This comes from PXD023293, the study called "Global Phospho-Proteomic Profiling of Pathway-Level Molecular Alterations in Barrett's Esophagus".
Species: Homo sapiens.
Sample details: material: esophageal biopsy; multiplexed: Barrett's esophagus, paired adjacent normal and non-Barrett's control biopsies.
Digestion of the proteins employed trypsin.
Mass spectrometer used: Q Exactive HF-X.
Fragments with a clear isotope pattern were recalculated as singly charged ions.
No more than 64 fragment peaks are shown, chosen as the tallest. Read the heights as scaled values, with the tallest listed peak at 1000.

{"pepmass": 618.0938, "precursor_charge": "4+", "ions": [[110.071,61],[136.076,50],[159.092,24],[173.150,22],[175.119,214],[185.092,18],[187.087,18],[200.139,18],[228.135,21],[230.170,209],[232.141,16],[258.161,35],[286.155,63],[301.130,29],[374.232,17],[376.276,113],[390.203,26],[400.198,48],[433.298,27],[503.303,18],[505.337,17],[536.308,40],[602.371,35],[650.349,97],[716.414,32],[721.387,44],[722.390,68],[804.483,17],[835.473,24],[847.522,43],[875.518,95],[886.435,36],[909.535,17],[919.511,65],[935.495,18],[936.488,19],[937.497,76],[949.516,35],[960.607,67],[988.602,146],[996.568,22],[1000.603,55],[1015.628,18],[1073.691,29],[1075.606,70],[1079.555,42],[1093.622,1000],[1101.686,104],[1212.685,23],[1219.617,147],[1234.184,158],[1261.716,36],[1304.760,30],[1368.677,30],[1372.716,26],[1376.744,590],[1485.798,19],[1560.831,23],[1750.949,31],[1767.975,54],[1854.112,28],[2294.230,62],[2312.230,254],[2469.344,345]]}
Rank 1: [TMT6plex]-C[Carbamidomethyl]K[TMT6plex]QLIC[Carbamidomethyl]DPSYVK[TMT6plex]DR
How sure: firm, 99%
Modifications: a TMT 6/10/11-plex tag on the N-terminus, carbamidomethylation on C1, a TMT 6/10/11-plex tag on K2, carbamidomethylation on C6 and a TMT 6/10/11-plex tag on K12
Chemical formula: C99[13C]12H184N25[15N]3O30S2
Theoretical neutral mass: 2468.3488 Da
Backbone bonds with an ion: 10 of 13
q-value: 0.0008
Source protein: Rab GDP dissociation inhibitor beta (GDI2, P50395)
Residues the ladder does not order: Y10-D13
Fragment matches: [(136.076, "Y immonium"), (175.119, "y1+"), (185.092, "internal-PS"), (230.170, "tag ion"), (374.232, "b2++"), (390.203, "b1+"), (804.483, "internal-PSYVK[TMT6plex]"), (847.522, "a3+"), (875.518, "b3+"), (909.535, "y5+"), (919.511, "internal-PSYVK[TMT6plex]D"), (960.607, "a4+"), (988.602, "b4+"), (996.568, "y6+"), (1073.691, "a5+"), (1075.606, "y7-H2O+"), (1093.622, "y7+"), (1101.686, "b5+"), (1261.716, "b6+"), (1368.677, "y9+"), (1376.744, "b7+"), (1560.831, "b9+"), (2469.344, "p+")]